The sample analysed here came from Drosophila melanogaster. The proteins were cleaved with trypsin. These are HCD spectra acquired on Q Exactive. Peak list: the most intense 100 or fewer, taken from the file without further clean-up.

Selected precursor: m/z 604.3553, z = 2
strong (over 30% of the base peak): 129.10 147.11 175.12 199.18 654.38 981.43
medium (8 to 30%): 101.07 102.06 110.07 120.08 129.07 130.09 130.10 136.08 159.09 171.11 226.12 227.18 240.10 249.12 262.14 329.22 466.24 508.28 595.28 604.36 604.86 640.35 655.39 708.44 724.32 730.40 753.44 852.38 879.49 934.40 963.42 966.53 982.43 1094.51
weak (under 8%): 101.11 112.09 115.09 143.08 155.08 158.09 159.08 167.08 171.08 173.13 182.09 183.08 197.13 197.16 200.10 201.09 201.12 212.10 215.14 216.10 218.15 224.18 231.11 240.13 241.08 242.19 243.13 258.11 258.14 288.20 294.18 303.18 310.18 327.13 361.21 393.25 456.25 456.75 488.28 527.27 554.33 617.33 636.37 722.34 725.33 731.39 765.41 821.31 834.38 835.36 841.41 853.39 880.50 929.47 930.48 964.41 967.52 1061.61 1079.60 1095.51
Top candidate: KLSPQPPVVDK - 0.99
Theoretical neutral mass: 1206.6972 Da
Intensity explained: 34%
Bonds covered: 7 of 10
Annotation: 101.07 (Q immonium), 101.11 (a1), 129.10 (y1-H2O), 130.09 (y1-NH3), 147.11 (y1), 224.18 (b2-H2O), 242.19 (b2), 262.14 (y2), 294.18 (int. PPV), 329.22 (b3), 361.21 (y3), 393.25 (int. PPVV), 508.28 (int. PPVVD), 554.33 (b5), 636.37 (y6-H2O), 654.38 (y6), 655.39 (y6 13C), 765.41 (y7-NH3), 879.49 (y8), 966.53 (y9), 1061.61 (b10), 1079.60 (y10)